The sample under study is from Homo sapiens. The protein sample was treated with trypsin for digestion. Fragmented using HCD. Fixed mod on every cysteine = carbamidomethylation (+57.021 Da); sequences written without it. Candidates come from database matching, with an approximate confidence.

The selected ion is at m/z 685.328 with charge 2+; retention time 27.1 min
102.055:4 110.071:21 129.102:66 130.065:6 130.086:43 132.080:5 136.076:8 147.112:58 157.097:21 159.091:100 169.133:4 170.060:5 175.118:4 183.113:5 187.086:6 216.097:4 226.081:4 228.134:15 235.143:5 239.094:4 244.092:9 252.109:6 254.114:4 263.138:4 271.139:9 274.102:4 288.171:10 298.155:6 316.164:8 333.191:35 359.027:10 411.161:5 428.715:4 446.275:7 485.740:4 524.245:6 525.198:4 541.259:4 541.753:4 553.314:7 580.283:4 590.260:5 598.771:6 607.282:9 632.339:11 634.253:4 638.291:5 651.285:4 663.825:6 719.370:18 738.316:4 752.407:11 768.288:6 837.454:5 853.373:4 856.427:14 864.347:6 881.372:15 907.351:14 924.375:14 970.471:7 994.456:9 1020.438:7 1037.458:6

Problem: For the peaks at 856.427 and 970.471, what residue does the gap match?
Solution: The gap amounts to 114.044; the matching residue is asparagine (N) at residue mass 114.043.

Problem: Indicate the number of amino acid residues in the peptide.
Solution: Residues: 11.

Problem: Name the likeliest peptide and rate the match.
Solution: [+43.0058]-LNENHSGELWK (secure, 99%)

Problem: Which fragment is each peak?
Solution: 102.055: imm E, 110.071: imm H, 129.102: a1, 130.086: y1-NH3, 147.112: y1, 157.097: b1, 159.091: imm W, 216.097: int. NE-CO, 226.081: int. NE-H2O, 244.092: int. NE, 252.109: int. NH, 254.114: b2-NH3, 271.139: b2, 274.102: int. SGE, 316.164: y2-NH3, 333.191: y2, 411.161: int. HSGE, 428.715: y7(2+), 446.275: y3, 485.740: y8(2+), 541.259: y9-H2O(2+), 541.753: y9-NH3(2+), 598.771: y10-NH3(2+), 607.282: y10(2+), 632.339: y5, 634.253: b5-NH3, 651.285: b5, 719.370: y6, 738.316: b6, 856.427: y7, 907.351: b8-NH3, 924.375: b8, 970.471: y8, 1020.438: b9-NH3, 1037.458: b9

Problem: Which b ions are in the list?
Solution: b1, b2, b5, b6, b8 and b9.